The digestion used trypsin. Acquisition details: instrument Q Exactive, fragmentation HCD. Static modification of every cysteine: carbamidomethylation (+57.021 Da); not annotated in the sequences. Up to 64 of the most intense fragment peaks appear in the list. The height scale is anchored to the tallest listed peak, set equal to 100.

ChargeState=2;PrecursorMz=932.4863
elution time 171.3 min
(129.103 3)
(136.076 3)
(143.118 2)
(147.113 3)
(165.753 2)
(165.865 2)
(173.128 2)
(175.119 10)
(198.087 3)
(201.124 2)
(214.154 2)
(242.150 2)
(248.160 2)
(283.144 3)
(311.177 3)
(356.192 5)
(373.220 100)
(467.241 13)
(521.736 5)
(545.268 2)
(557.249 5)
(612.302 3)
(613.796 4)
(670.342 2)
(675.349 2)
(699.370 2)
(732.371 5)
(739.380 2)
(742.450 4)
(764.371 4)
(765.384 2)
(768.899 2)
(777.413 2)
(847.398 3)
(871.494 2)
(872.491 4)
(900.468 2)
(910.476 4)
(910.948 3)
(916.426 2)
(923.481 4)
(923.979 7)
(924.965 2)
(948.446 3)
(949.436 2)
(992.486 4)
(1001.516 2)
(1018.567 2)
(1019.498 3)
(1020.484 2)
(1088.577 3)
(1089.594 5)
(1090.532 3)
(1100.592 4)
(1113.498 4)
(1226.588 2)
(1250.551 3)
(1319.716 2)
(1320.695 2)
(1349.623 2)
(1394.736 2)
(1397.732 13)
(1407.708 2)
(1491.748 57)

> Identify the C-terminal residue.
R = arginine.

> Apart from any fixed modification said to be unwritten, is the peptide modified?
Nope.

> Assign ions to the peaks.
175.119: y1 | 373.220: y3 | 545.268: y5 | 872.491: y8 | 1001.516: y9 | 1100.592: y10 | 1397.732: y13 | 699.370: y13²⁺ | 777.413: y14²⁺ | 467.241: b3 | 764.371: b6 | 992.486: b8 | 1319.716: b11 | 1491.748: b13 | 356.192: y3-NH3 | 768.899: y14-NH3²⁺ | 283.144: a2 | 923.481: parent-H2O²⁺ | 923.979: parent-NH3²⁺ | 136.076: immonium Y

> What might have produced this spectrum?
YFRPAEVETLLGDPTR
Match confidence: 0.99